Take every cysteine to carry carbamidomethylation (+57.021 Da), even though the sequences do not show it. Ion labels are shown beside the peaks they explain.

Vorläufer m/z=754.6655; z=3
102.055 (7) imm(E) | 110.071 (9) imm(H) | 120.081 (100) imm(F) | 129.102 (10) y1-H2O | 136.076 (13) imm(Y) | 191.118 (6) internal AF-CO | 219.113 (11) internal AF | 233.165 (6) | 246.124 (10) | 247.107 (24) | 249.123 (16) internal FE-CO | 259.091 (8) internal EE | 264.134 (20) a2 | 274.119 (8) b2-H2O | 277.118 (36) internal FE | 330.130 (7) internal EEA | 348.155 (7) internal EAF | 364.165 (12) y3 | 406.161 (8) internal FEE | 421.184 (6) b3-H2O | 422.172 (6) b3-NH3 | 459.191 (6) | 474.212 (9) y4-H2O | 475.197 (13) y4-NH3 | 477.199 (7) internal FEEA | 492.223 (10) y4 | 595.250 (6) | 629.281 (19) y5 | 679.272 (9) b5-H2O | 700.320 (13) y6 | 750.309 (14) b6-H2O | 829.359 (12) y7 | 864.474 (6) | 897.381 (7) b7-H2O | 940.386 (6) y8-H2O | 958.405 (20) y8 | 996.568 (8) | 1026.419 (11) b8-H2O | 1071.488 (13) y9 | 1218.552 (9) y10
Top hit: QYFEEAFEFIEEAHQCGK [0.90]
Calculated monoisotopic mass: 2260.9735 Da
Matched intensity: 88%
Bonds covered: 8 of 17
Neutral mass: 2260.975 Da
Order not shown by the fragments: Q1-E8, C16-K18

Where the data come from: The sample: run type: standard. Fragmentation used: HCD. The sample consists of synthetic peptides.